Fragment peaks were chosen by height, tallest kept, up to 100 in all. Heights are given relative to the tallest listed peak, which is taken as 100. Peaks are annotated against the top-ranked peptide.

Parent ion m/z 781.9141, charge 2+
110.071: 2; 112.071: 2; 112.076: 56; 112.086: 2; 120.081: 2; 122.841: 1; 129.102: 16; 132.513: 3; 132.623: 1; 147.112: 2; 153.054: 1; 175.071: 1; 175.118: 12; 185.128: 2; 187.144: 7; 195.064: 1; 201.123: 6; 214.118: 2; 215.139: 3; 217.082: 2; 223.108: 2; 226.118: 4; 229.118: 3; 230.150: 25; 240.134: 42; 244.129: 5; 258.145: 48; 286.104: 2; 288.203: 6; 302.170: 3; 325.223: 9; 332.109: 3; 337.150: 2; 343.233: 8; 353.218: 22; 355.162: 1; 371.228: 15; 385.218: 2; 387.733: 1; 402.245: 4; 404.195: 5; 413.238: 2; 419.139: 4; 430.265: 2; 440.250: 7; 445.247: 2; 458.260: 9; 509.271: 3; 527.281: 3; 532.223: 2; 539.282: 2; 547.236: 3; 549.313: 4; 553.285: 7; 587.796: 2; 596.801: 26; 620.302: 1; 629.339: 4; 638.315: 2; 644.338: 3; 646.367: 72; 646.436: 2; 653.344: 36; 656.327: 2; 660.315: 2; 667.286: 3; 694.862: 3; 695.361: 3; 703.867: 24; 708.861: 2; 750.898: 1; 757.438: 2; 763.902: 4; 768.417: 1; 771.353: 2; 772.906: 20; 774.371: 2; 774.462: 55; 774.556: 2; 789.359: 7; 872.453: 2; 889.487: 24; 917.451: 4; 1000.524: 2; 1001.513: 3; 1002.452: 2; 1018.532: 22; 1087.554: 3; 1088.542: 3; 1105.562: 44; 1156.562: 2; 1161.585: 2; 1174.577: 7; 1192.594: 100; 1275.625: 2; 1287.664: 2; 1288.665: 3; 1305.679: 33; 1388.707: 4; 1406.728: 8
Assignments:
- 175.118: y1
- 288.203: y2
- 402.245: y3
- 549.313: y4
- 646.367: y5
- 774.462: y6
- 387.733: y6^2+
- 889.487: y7
- 445.247: y7^2+
- 1018.532: y8
- 1105.562: y9
- 553.285: y9^2+
- 1192.594: y10
- 596.801: y10^2+
- 1305.679: y11
- 653.344: y11^2+
- 1406.728: y12
- 703.867: y12^2+
- 258.145: b2
- 371.228: b3
- 458.260: b4
- 789.359: b7
- 917.451: b8
- 1161.585: b10
- 1275.625: b11
- 638.315: b11^2+
- 1388.707: b12
- 694.862: b12^2+
- 385.218: y3-NH3
- 629.339: y5-NH3
- 757.438: y6-NH3
- 872.453: y7-NH3
- 1000.524: y8-H2O
- 1001.513: y8-NH3
- 1087.554: y9-H2O
- 1088.542: y9-NH3
- 1174.577: y10-H2O
- 587.796: y10-H2O^2+
- 1287.664: y11-H2O
- 644.338: y11-H2O^2+
- 240.134: b2-H2O
- 353.218: b3-H2O
- 440.250: b4-H2O
- 527.281: b5-H2O
- 656.327: b6-H2O
- 771.353: b7-H2O
- 129.102: a1
- 230.150: a2
- 343.233: a3
- 430.265: a4
- 772.906: p-H2O^2+
- 175.071: internal SS
- 187.144: internal TI-CO
- 201.123: internal IS
- 215.139: internal TI
- 217.082: internal SE
- 244.129: internal DK
- 302.170: internal TIS
- 332.109: internal SED
- 419.139: internal SSED
- 112.086: imm(R-NH3)
- 120.081: imm(F)
- 695.361: b12^2+ M+1
- 1288.665: y11-H2O M+1
Putative peptide: K(+27.99)TISSEDKPFNLR
Probability correct: 0.90
PTMs: formylation on K1; Calculated monoisotopic mass: 1561.8100 Da; Precursor mass error: +2.3 ppm; Matched intensity: 85%; Backbone bonds with an ion: 12 of 12; Measured neutral mass: 1561.814 Da

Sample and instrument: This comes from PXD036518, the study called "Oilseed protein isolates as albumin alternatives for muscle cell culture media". The sample: organism: Glycine max; material: soybean protein isolate; extract: alkaline extraction, acid precipitation, soluble at pH 7.2, ultrafiltration 3 kDa. The peptides result from digestion with trypsin. Instrument: Orbitrap Exploris 480, HCD.